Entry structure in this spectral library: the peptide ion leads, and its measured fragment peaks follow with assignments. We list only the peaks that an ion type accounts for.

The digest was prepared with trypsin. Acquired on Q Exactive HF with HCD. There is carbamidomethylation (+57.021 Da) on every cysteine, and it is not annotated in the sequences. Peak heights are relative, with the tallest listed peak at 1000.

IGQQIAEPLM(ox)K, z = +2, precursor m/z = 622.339
101.071|362 "imm(Q)"
129.102|229 "y1-H2O"
130.086|35 "y1-NH3"
147.113|106 "y1"
171.112|117 "b2"
186.087|170 "internal GQ"
214.154|36 "internal QI-CO"
242.149|39 "internal QI"
257.124|117 "internal QQ"
271.176|64 "a3"
294.148|181 "y2"
299.172|365 "b3"
314.143|166 "internal GQQ"
358.179|96 "internal PLM(ox)"
399.235|35 "a4"
407.231|41 "y3"
410.202|104 "b4-NH3"
427.229|371 "b4"
440.285|223 "y4-CH4SO"
504.285|1000 "y4"
512.318|81 "a5"
523.289|69 "b5-NH3"
528.280|152 "y9-H2O²⁺"
540.313|86 "b5"
615.315|107 "y5-H2O"
633.327|219 "y5"
640.368|255 "y6-CH4SO"
704.364|790 "y6"
753.447|120 "y7-CH4SO"
817.451|445 "y7"
881.505|43 "y8-CH4SO"
928.476|136 "y8-NH3"
945.509|245 "y8"
1130.591|105 "y10"
Estimated confidence: 99%

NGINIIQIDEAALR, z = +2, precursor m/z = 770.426
172.072|467 "b2"
200.140|168 "internal IN-CO"
228.136|158 "internal IN"
285.155|661 "b3"
399.197|491 "b4"
484.290|122 "a5"
495.251|134 "b5-NH3"
512.280|260 "b5"
559.318|144 "y5"
674.338|158 "y6"
787.430|490 "y7"
915.489|822 "y8"
1028.584|1000 "y9"
1255.698|653 "y11"
Estimated confidence: 99%

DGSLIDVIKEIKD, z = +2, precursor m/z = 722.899
173.056|146 "b2"
242.075|324 "b3-H2O"
260.087|1000 "b3"
262.139|333 "y2"
355.160|806 "b4-H2O"
373.170|872 "b4"
375.220|180 "y3"
601.281|192 "b6"
632.360|165 "y5"
713.885|185 "precursor-H2O²⁺"
959.539|990 "y8"
1070.572|294 "b10"
1072.625|769 "y9"
1185.712|195 "y10"
Estimated confidence: 99%

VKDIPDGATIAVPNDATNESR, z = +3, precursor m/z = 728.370
175.120|59 "y1"
212.104|61 "internal PN"
262.152|87 "y2"
327.131|68 "internal PND"
440.232|33 "b9-H2O²⁺"
456.282|75 "b4"
493.713|56 "y9-NH3²⁺"
496.775|60 "b10-H2O²⁺"
502.225|631 "y9²⁺"
505.241|25 "y4"
541.300|93 "b11²⁺"
606.285|73 "y5"
677.322|116 "y6"
725.384|28 "b7"
792.341|111 "y7"
796.424|27 "b8"
879.458|32 "b9-H2O"
897.463|113 "b9"
906.391|126 "y8"
986.415|61 "y9-NH3"
1003.444|1000 "y9"
1010.543|65 "b10"
1063.571|26 "b11-H2O"
1081.596|241 "b11"
1102.515|30 "y10"
1173.541|61 "y11"
1180.657|203 "b12"
Estimated confidence: 99%